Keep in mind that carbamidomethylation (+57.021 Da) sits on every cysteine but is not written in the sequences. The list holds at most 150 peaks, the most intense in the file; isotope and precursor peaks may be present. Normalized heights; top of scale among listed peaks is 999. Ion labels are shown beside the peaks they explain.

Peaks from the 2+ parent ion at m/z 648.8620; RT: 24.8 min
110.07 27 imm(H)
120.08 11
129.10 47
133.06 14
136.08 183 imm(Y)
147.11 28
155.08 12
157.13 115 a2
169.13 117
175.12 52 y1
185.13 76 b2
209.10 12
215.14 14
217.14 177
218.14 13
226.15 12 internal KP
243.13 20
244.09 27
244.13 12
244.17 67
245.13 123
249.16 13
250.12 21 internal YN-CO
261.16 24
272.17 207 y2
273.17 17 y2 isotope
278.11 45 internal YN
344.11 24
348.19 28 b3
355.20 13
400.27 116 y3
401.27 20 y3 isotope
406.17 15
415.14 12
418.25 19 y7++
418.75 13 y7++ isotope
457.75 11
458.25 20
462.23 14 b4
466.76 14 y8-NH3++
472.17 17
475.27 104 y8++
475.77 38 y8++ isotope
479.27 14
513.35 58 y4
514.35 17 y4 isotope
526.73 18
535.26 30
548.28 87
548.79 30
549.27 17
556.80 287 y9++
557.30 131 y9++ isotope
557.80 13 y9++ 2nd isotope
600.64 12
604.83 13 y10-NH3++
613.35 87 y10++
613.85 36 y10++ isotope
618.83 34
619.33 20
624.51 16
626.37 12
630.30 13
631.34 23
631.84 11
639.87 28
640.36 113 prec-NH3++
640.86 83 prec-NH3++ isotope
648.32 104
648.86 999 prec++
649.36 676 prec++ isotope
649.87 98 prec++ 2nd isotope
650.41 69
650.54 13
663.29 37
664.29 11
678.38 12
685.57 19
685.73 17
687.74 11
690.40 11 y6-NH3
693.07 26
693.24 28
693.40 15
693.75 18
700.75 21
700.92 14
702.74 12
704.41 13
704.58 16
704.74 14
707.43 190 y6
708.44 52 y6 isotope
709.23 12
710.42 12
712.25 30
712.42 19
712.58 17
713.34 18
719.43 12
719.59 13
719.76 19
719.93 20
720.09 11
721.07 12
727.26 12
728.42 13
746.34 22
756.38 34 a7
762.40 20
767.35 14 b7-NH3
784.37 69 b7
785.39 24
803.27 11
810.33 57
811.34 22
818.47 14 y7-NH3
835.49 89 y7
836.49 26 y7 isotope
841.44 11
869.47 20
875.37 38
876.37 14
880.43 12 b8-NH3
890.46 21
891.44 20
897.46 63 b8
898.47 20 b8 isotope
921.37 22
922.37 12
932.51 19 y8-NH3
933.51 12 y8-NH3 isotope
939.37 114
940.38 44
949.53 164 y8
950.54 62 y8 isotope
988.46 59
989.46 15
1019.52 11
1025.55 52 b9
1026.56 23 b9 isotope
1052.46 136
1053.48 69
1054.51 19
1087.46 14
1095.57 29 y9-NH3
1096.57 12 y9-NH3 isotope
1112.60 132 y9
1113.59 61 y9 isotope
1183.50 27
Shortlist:
#1 ALYNQGHIKPR - confident
Elemental formula: C58H93N19O15
Theoretical neutral mass: 1295.7099 Da
Bond coverage: 9 of 10
Protein: Synaptic vesicle membrane protein VAT-1 homolog (Vat1, Q62465)
Position in protein: 360-370
Precursor neutral mass: 1295.709 Da
Termini: one end was not made by the enzyme

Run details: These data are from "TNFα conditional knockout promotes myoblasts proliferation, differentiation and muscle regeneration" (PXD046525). This one is from Mus musculus. Recorded for this sample: material: primary myoblasts; genotype: floxed control (Tnf flox); time: 2 days differentiation; extract: cytoplasmic protein fraction. Peptides were produced with trypsin as the protease. Tandem mass spectra were obtained on Orbitrap Exploris 480 by means of HCD fragmentation.